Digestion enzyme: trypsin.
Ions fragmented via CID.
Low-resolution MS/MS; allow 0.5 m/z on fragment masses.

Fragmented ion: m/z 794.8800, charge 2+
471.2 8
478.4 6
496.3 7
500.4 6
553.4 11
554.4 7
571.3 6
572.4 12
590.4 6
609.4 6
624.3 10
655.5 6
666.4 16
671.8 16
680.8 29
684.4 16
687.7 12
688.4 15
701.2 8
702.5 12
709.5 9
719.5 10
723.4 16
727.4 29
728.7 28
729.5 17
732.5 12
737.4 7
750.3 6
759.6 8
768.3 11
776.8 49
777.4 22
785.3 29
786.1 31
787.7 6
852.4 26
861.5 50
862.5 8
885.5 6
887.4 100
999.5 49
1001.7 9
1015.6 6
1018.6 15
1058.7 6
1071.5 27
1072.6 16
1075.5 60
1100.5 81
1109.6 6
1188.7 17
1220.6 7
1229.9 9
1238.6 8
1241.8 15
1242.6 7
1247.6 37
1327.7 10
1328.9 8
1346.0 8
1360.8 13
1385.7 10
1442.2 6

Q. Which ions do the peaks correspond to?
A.
609.4: y5
723.4: y6
852.4: y7
999.5: y8
500.4: y8^2
1100.5: y9
1247.6: y10
624.3: y10^2
1360.8: y11
680.8: y11^2
590.4: b5
737.4: b6
1109.6: b9
1238.6: b10
1385.7: b11
471.2: b4-H2O
572.4: b5-H2O
719.5: b6-H2O
1220.6: b10-H2O
786.1: prec-H2O^2

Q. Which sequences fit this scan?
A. EVLFTFENEEFGK (99%)

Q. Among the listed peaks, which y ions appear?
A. y5, y6, y7, y8, y9, y10 and y11.

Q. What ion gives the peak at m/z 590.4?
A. m/z 590.4, ion b5, the first 5 residues (EVLFT), charge 1+.

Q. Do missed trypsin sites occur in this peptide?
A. No missed sites.